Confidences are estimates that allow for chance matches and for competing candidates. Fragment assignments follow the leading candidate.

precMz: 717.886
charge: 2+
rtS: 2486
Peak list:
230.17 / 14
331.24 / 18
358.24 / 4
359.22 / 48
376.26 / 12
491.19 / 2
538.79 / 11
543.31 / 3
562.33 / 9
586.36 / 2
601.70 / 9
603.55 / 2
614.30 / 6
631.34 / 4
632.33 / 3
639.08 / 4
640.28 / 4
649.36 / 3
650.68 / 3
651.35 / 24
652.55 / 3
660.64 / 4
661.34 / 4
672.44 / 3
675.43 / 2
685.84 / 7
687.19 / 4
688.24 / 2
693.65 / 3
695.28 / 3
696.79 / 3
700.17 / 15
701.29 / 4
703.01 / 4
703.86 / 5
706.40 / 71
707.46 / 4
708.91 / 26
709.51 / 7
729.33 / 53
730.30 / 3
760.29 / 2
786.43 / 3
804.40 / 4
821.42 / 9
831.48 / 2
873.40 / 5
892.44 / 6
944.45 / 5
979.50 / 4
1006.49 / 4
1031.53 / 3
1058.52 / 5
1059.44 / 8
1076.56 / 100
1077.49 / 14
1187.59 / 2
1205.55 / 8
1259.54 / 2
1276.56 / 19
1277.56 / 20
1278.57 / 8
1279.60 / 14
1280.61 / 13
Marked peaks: y8 1076.56; y4 706.40; b5 729.33; b1 359.22; p-H2O^2 708.91; a1 331.24; y8 isotope 1077.49; y1 376.26; y8^2 538.79; y2 562.33; y5 821.42; b8 1059.44; b4 614.30; y6 892.44; b7 873.40; y8-H2O 1058.52; y7 979.50; y3-H2O 631.34; y4 isotope 707.46; y5-NH3 804.40; y1-H2O 358.24; y3 649.36; b6 786.43; b3 543.31; a8 1031.53; b5 isotope 730.30; a4 586.36
Plausible peptides:
- [TMT6plex]-EPSADGSWK[TMT6plex]: 0.99
Mods: a TMT 6/10/11-plex tag on the N-terminus and a TMT 6/10/11-plex tag on K9 | Molecular formula: C58[13C]8H101N13[15N]2O20 | Cleavages seen: 8 of 8 | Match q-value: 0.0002 | Order not fixed by the main ion series: none

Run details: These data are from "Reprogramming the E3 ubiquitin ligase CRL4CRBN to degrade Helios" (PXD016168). Source species: Homo sapiens. Experimental condition: run type: fraction series; strain: Jurkat; material: cells; health: T-cell acute lymphoblastic leukemia cell line; time: 4 hours; tmt channels: vehicle (DMSO) x3, ALV1 1 µM, ALV2 1 µM; fraction: 5. Cleaved with trypsin. Note that the data were acquired on Orbitrap Fusion Lumos with CID fragmentation. Fragment m/z values are accurate only to about 0.5.